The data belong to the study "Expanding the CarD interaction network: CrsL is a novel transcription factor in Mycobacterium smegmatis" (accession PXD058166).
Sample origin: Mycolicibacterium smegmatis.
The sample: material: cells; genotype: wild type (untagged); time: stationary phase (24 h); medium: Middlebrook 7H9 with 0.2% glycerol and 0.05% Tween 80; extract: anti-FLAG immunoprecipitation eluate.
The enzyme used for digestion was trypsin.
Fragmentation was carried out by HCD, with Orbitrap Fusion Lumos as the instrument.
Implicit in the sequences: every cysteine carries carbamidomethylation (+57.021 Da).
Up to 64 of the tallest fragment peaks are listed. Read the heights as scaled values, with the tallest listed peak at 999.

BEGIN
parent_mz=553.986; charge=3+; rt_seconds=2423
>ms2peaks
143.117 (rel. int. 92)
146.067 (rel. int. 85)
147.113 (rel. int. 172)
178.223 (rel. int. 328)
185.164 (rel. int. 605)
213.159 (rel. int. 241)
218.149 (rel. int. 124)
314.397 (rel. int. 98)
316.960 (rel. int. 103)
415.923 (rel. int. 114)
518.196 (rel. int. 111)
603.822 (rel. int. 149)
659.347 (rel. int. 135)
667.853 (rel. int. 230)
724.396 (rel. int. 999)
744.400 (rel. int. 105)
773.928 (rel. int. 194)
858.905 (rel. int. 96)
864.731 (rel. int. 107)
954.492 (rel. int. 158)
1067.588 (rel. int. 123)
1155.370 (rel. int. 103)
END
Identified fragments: {"y1": 147.113, "y2": 218.149, "y10^2+": 603.822, "y11^2+": 667.853, "y12^2+": 724.396, "y13^2+": 773.928, "b2": 213.159, "b8": 954.492, "b9": 1067.588, "y11-NH3^2+": 659.347, "a2": 185.164}
Putative peptide: LVLQDDRNLVLYAK (prob. 99%)
Formula: C75H126N20O22
Calculated monoisotopic mass: 1658.9356 Da
Bonds covered: 8 of 13
Protein: LysM domain protein (MSMEI_3575, I7FMU4)
Protein positions: 86-99
Taxon: Mycolicibacterium smegmatis
Measured neutral mass: 1658.936 Da